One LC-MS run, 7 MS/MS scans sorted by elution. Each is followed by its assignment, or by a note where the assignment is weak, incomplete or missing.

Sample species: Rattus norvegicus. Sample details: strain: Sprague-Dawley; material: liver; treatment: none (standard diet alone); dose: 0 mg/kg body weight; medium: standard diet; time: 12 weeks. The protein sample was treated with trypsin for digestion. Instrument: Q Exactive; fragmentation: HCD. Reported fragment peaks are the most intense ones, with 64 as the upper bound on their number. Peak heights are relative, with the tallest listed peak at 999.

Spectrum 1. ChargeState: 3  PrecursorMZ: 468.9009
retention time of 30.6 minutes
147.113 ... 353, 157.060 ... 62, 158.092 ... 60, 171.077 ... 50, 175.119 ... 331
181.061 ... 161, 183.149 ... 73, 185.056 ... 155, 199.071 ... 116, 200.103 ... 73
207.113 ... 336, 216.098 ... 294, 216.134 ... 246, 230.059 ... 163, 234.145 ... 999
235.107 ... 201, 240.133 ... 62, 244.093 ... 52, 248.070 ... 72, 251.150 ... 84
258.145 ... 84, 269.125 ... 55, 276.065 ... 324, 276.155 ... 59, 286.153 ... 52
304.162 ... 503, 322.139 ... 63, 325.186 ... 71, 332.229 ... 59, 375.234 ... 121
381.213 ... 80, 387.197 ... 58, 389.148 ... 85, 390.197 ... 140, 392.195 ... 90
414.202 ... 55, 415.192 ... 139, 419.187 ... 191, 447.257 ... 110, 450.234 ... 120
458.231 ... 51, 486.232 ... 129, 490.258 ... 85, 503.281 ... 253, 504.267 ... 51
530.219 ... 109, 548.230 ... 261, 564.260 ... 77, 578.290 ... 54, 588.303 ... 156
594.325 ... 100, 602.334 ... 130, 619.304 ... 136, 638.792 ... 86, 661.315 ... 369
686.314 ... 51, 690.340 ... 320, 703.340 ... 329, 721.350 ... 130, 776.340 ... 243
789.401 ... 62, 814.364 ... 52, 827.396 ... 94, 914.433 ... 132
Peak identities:
| m/z | ion |
|---|---|
| 175.119 | y1 +R |
| 375.234 | y3 +SI |
| 490.258 | y4 +D |
| 619.304 | y5 +E |
| 690.340 | y6 +A |
| 827.396 | y7 +H |
| 414.202 | y7++ |
| 914.433 | y8 +S |
| 638.792 | y12++ |
| 578.290 | b6 |
| 158.092 | y1-NH3 |
| 240.133 | b3-NH3 |
Matches: {"KGAAYSHAEDSIR": 0.99}

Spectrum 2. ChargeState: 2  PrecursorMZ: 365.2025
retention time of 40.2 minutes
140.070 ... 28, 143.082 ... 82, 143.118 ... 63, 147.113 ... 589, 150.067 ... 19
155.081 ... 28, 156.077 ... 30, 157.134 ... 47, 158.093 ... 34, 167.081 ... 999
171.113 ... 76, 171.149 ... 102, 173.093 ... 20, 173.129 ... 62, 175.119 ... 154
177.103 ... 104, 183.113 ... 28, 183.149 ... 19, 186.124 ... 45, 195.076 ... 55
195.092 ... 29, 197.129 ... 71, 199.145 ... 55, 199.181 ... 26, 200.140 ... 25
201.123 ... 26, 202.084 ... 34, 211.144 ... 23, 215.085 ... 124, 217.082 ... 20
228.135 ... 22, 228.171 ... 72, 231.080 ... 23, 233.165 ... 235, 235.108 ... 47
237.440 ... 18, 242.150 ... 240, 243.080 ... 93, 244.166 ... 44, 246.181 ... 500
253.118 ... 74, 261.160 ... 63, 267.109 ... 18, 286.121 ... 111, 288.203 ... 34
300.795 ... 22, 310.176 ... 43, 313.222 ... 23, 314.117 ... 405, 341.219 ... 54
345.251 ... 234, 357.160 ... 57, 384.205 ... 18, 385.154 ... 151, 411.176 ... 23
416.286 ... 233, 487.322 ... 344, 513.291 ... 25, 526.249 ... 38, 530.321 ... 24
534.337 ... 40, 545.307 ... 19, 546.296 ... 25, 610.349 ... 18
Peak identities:
| m/z | ion |
|---|---|
| 147.113 | y1 +K |
| 246.181 | y2 +V |
| 345.251 | y3 +V |
| 416.286 | y4 +A |
| 487.322 | y5 +A |
| 244.166 | y5++ |
| 243.080 | b2 +[-18.0106]-EM |
| 314.117 | b3 +A |
| 385.154 | b4 +A |
| 228.171 | y2-H2O |
| 215.085 | a2 |
| 286.121 | a3 |
| 357.160 | a4 |
| 143.082 | int AA |
| 143.118 | int AV-CO |
| 171.113 | int AV |
| 171.149 | int VV-CO |
| 199.145 | int VV |
| 242.150 | int AAV |
| 341.219 | int AAVV |
Matches: {"[-18.0106]-EMAAVVK": 0.70, "anything else": 0.30}

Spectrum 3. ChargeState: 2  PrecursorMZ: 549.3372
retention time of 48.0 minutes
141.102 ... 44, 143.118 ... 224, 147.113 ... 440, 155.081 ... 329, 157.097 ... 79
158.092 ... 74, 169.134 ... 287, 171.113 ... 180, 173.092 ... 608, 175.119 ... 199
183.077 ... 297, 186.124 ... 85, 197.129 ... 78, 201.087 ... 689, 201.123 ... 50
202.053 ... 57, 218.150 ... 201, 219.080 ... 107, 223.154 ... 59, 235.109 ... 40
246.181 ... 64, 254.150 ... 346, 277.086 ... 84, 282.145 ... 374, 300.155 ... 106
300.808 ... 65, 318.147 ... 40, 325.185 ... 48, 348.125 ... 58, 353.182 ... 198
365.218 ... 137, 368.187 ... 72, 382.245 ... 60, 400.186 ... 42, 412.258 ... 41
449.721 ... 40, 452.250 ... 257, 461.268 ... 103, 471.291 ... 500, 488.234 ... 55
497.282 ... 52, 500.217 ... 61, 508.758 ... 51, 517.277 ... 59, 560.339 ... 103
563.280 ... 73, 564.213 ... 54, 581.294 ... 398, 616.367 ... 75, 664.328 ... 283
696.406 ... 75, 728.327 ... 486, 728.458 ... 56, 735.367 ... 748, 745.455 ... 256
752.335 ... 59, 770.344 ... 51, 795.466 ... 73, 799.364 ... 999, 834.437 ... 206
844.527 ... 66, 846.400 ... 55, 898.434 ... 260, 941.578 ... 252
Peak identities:
| m/z | ion |
|---|---|
| 147.113 | y1 +K |
| 246.181 | y2 +V |
| 461.268 | y4 +TN |
| 560.339 | y5 +V |
| 745.455 | y6 +K[+57.0215] |
| 844.527 | y7 +V |
| 941.578 | y8 +P |
| 471.291 | y8++ |
| 157.097 | b2 +GV |
| 254.150 | b3 +P |
Matches: {"GVPVK[+57.0215]VTNVK": 0.90}

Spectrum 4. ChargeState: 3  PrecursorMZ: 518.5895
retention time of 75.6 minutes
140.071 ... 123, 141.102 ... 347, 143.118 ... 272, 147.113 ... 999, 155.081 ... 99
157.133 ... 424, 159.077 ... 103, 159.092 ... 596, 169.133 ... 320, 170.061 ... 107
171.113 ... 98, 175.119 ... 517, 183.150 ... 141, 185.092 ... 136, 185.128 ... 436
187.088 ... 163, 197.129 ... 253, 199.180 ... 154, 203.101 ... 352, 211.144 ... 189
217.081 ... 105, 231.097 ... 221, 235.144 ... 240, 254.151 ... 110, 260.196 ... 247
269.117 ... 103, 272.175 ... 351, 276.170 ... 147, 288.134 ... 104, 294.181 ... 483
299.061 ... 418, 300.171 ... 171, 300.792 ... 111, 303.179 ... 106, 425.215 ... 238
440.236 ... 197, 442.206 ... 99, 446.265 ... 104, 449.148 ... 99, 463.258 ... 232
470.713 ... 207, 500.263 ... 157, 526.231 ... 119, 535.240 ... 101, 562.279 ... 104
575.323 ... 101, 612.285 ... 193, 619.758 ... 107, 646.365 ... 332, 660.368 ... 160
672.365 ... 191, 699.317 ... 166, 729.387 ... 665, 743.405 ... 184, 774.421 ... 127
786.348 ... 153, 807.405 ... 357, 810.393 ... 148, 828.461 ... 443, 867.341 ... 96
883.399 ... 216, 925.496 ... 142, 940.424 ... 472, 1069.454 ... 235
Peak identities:
| m/z | ion |
|---|---|
| 175.119 | y1 +R |
| 303.179 | y2 +Q |
| 440.236 | y3 +H |
| 612.285 | y5 +GD |
| 699.317 | y6 +S |
| 786.348 | y7 +S |
| 883.399 | y8 +P |
| 442.206 | y8++ |
| 940.424 | y9 +G |
| 470.713 | y9++ |
| 1069.454 | y10 +E |
| 535.240 | y10++ |
| 185.128 | b2 +LA |
| 526.231 | y10-H2O++ |
| 619.758 | y11-NH3++ |
| 157.133 | a2 |
| 159.092 | imm W |
Matches: {"LALWEGPSSGDHQR as its M+1 isotope": 0.99}

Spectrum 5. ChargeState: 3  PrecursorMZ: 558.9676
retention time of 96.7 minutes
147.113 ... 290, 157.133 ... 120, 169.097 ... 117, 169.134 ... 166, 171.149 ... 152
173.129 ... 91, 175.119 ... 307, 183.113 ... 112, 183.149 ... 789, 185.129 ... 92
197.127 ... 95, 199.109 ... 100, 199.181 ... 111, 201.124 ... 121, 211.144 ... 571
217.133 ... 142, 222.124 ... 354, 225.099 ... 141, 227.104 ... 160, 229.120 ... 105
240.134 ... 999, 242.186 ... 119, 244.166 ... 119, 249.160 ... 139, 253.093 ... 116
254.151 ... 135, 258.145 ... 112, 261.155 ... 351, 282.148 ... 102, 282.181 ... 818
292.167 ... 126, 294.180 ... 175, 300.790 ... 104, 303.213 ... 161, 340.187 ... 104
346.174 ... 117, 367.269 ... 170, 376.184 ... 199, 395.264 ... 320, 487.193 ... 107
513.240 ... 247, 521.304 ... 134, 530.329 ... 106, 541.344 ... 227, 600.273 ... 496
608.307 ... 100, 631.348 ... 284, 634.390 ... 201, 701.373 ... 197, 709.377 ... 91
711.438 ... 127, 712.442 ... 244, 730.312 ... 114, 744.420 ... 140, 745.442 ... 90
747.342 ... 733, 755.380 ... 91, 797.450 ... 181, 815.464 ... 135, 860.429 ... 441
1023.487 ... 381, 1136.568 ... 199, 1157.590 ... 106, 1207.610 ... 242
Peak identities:
| m/z | ion |
|---|---|
| 147.113 | y1 +K |
| 261.155 | y2 +N |
| 376.184 | y3 +N[+0.9840] |
| 513.240 | y4 +H |
| 600.273 | y5 +S |
| 747.342 | y6 +F |
| 860.429 | y7 +I |
| 1023.487 | y8 +Y |
| 1136.568 | y9 +L |
| 1207.610 | y10 +A |
| 709.377 | y12++ +PL |
| 258.145 | b2 +EK |
| 815.464 | b7 |
| 730.312 | y6-NH3 |
| 240.134 | b2-H2O |
| 169.097 | b3-H2O++ |
| 521.304 | b5-H2O |
| 634.390 | b6-H2O |
| 797.450 | b7-H2O |
| 157.133 | int LA-CO |
| 183.149 | int PL-CO |
| 185.129 | int LA |
| 211.144 | int PL |
| 225.099 | int SH |
| 253.093 | int HN[+0.9840] |
| 282.181 | int PLA |
| 395.264 | int PLAL |
| 487.193 | int FSHN[+0.9840] |
Matches: {"EKPLALYIFSHN[+0.9840]NK": 0.95}

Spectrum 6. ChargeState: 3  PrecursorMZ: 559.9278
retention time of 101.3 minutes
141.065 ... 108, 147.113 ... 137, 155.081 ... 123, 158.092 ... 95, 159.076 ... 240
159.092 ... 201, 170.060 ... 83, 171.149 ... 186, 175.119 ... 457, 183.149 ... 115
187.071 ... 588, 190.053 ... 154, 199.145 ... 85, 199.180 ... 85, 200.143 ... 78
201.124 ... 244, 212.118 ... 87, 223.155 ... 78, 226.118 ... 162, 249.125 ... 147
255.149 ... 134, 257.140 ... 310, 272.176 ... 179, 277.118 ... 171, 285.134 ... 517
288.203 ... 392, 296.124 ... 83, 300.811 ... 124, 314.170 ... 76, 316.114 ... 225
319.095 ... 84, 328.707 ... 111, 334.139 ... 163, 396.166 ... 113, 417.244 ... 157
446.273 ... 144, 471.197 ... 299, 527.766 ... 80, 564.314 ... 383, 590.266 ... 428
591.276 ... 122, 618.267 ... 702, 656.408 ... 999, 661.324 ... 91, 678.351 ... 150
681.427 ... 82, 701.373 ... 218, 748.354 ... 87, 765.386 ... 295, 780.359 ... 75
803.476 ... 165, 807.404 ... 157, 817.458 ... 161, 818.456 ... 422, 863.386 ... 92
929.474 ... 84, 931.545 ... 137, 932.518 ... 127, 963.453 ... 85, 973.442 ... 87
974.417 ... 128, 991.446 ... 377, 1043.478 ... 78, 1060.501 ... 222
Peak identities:
| m/z | ion |
|---|---|
| 175.119 | y1 +R |
| 288.203 | y2 +L |
| 417.244 | y3 +E |
| 564.314 | y4 +F |
| 678.351 | y5 +N |
| 765.386 | y6 +S |
| 963.453 | y8 +T[-18.0106]D |
| 1060.501 | y9 +P |
| 285.134 | b2 +HF |
| 471.197 | b4 +EG |
| 618.267 | b5 +F |
| 158.092 | y1-NH3 |
| 661.324 | y5-NH3 |
| 863.386 | y7-NH3 |
| 1043.478 | y9-NH3 |
| 396.166 | b3-H2O |
| 257.140 | a2 |
| 296.124 | int PT[-18.0106]D |
| 334.139 | int FEG |
Matches: {"HFEGFPT[-18.0106]DSNFELR": 0.70, "HFEGFPTD[-18.0106]SNFELR": 0.15}

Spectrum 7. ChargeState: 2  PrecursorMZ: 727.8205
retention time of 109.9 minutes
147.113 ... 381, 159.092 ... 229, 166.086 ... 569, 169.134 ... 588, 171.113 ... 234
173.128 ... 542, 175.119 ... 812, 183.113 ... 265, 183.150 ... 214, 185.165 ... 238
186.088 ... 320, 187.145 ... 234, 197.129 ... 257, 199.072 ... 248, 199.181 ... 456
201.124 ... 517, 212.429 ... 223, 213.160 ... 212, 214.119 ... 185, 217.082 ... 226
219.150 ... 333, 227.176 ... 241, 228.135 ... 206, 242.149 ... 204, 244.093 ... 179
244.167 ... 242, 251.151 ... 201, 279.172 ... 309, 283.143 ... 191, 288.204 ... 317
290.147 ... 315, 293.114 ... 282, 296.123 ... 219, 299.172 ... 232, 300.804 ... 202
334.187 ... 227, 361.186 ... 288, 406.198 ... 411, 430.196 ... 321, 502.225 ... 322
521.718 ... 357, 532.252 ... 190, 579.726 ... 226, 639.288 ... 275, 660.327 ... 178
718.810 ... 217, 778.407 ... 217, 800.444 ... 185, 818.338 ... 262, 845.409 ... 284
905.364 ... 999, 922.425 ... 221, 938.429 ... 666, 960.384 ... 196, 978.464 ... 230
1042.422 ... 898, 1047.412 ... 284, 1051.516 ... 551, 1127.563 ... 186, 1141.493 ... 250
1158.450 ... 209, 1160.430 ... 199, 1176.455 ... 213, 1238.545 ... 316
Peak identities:
| m/z | ion |
|---|---|
| 166.086 | y1 +F |
| 279.172 | y2 +L |
| 430.196 | y3 +E[+21.9819] |
| 818.338 | y6 +IC[+57.0215]D |
| 905.364 | y7 +S |
| 1042.422 | y8 +H |
| 521.718 | y8++ |
| 1141.493 | y9 +V |
| 1238.545 | y10 +P |
| 217.082 | b2 +ES |
| 1176.455 | b10 |
| 199.072 | b2-H2O |
| 296.123 | b3-H2O |
| 532.252 | b5-H2O |
| 1158.450 | b10-H2O |
| 579.726 | b10-H2O++ |
| 718.810 | precursor-H2O++ |
| 334.187 | int PVH |
Matches: {"ESPVHSIC[+57.0215]DELF + a sodium ion in place of a proton (+21.982 Da) (site open)": 0.90}